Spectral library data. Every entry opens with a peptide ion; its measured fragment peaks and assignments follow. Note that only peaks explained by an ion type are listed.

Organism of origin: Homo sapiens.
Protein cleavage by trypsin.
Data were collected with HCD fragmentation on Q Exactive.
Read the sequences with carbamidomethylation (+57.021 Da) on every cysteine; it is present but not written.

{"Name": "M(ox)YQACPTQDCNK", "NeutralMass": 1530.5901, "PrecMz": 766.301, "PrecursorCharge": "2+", "mz": [129.102, 133.043, 147.112, 283.111, 311.106, 375.167, 421.186, 439.163, 442.191, 446.201, 510.198, 536.217, 647.244, 862.365, 1022.401, 1093.453], "I": [21, 13, 26, 91, 48, 42, 21, 55, 17, 31, 23, 18, 22, 100, 25, 23], "assignment": ["y1-H2O", "imm(C(cam))", "y1", "a2", "b2", "b3-CH4SO", "y3", "b3", "internal-PTQD", "b4-CH4SO", "b4", "y4", "y5-NH3", "y7", "y8", "y9"]}
Estimated probability: 99%